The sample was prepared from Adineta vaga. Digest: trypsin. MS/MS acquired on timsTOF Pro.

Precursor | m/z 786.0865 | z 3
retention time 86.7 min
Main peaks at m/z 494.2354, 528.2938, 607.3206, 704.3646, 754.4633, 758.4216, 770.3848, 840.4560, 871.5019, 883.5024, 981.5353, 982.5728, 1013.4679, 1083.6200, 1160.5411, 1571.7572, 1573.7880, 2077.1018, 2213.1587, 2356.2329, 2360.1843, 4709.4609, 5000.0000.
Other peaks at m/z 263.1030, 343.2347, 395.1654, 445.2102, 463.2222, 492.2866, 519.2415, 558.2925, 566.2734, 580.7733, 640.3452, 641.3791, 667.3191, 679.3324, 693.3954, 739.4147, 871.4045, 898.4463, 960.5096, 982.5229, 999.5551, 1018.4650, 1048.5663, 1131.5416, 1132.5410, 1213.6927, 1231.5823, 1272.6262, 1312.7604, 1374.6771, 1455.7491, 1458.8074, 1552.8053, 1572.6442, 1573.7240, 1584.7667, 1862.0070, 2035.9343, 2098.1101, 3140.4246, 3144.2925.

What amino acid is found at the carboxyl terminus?
Lysine, written K.

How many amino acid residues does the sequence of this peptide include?
Peptide length = 20 residues.

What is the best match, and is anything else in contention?
AAHDVLYQDFLTVEIIHFPK [99%]

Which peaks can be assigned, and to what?
y4	528.29
y5	641.38
y6	754.46
y7	883.50
y8	982.57
y9	1083.62
y12	1458.81
y16(2+)	981.54
y17	2077.10
b4	395.17
b5	494.24
b6	607.32
b7	770.38
b8	898.45
b9	1013.47
b10	1160.54
b10(2+)	580.77
b12	1374.68
b12-NH3(2+)	679.33
b14-H2O	1584.77
a10	1132.54
parent	2356.23
internal DF	263.10

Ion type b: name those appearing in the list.
b4, b5, b6, b7, b8, b9, b10 and b12.

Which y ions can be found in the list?
y4, y5, y6, y7, y8, y9, y12, y16 and y17.

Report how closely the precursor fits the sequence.
The error is +4.8 ppm relative to the theoretical m/z of 786.0827.

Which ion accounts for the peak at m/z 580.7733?
The identity of the m/z 580.7733 peak is b10(2+): the first 10 residues (AAHDVLYQDF), charge 2+.